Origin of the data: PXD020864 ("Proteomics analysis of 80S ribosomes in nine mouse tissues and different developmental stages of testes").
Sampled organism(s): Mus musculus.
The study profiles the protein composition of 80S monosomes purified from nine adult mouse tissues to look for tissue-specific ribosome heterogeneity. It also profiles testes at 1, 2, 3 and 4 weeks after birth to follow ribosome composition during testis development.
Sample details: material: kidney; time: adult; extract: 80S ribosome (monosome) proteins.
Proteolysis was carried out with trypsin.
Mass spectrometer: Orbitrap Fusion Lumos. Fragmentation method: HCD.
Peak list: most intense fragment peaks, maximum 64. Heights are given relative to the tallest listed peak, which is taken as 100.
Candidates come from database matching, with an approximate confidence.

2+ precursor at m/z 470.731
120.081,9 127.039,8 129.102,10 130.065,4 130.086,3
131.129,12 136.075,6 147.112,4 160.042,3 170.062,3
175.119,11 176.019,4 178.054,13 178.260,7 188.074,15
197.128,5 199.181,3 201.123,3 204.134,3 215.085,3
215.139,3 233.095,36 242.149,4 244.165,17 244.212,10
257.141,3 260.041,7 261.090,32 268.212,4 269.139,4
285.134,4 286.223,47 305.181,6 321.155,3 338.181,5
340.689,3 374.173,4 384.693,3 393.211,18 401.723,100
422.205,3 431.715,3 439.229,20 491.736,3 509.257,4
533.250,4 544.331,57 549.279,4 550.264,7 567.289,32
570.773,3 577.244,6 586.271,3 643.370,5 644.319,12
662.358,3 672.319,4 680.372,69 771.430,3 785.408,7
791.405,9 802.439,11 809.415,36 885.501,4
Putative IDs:
1. MELQTYR | very high
PTMs: none; Formula: C40H65N11O13S; Calculated mass: 939.4484 Da; Cleavages seen: 6 of 6
Identified fragments:
175.12,y1
338.18,y2
439.23,y3
567.29,y4
680.37,y5
340.69,y5(2+)
809.42,y6
261.09,b2
374.17,b3
321.16,y2-NH3
422.21,y3-NH3
549.28,y4-H2O
550.26,y4-NH3
662.36,y5-H2O
791.41,y6-H2O
233.10,a2
136.08,immonium Y